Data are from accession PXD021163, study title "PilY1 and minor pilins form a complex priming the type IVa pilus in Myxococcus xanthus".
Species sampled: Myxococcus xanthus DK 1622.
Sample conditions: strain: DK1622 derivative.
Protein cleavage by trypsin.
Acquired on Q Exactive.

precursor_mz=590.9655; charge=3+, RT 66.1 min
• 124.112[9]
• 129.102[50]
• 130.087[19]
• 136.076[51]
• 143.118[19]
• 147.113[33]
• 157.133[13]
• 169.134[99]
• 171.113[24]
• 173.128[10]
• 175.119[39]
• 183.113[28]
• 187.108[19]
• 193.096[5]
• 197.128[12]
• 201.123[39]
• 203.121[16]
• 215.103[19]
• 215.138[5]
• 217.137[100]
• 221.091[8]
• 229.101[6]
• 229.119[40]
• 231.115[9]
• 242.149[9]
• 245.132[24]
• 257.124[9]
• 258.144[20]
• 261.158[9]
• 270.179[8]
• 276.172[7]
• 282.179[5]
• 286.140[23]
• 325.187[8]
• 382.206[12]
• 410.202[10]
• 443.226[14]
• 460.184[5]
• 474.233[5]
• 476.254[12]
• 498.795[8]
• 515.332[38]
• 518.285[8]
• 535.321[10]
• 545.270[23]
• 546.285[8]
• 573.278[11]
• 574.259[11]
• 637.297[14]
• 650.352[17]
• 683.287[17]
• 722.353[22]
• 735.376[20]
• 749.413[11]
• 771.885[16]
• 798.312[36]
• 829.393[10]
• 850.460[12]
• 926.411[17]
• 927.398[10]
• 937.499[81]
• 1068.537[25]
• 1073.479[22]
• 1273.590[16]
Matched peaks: 129.10 (y1-H2O), 130.09 (y1-NH3), 136.08 (immonium Y), 147.11 (y1), 201.12 (a2), 229.12 (b2), 258.14 (y2-H2O), 270.18 (int. VAV), 286.14 (int. DVA), 637.30 (y10 2+), 683.29 (y5), 722.35 (y12 2+), 771.89 (y13 2+), 798.31 (y6), 829.39 (y14 2+), 926.41 (y7), 1073.48 (y8), 1273.59 (y10)
Peptide candidates:
1. LDVAVSLFKN[+0.9840]DEYEK (secure, 99%)
Chemical formula: C80H123N17O28 | From protein: Tetratricopeptide repeat protein (MXAN_2541, Q1D9B3) | Protein positions: 146-160 | Protein's organism: Myxococcus xanthus